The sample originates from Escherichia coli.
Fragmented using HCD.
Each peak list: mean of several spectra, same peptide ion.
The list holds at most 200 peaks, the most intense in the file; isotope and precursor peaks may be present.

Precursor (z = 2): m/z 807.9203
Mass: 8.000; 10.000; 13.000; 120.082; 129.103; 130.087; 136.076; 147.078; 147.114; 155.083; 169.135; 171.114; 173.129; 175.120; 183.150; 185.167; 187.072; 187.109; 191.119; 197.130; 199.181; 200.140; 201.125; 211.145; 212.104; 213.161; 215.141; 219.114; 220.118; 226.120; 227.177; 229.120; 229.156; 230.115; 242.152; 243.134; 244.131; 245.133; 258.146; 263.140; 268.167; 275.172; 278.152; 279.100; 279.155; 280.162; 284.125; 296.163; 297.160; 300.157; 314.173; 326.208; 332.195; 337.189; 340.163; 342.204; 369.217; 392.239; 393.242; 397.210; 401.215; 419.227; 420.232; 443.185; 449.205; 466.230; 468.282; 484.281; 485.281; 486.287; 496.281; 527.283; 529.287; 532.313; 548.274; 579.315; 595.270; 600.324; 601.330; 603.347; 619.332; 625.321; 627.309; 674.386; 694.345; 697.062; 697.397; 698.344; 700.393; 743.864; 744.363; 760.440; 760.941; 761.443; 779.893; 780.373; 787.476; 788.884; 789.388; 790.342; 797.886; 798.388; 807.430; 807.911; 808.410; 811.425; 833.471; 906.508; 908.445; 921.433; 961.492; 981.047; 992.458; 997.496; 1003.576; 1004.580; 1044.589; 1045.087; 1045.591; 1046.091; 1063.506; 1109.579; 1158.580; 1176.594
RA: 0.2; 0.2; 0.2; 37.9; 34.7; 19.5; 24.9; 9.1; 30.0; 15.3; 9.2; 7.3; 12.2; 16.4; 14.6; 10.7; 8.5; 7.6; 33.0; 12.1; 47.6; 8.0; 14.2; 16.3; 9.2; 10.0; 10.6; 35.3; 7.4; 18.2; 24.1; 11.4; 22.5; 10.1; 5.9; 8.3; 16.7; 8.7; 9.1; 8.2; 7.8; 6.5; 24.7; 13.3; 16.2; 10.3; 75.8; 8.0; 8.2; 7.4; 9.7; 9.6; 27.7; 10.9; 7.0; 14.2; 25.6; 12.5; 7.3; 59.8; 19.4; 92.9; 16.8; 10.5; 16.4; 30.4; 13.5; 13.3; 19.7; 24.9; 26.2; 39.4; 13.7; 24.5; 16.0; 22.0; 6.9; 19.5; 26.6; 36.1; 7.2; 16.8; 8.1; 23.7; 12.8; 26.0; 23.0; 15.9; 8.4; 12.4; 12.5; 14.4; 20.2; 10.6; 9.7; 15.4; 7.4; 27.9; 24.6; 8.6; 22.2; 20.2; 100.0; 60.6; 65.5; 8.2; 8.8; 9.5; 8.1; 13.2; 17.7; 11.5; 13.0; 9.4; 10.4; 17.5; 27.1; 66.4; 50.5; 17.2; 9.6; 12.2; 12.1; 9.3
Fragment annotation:
mz,ion
129.103,y1-H2O
130.087,y1-NH3
147.114,y1
199.181,a2
227.177,b2
258.146,y2-NH3
275.172,y2
332.195,y3
342.204,b3
401.215,y4-H2O
419.227,y4
420.232,y4 M+1
527.283,b5
532.313,y5
603.347,y6
674.386,y7
787.476,y8
Leading candidate: LLDNAAAD[+43.9898]LAAISGQK [99%]
Modifications: carboxylation on D8; Monoisotopic mass: 1613.8261 Da; Taxon: Escherichia coli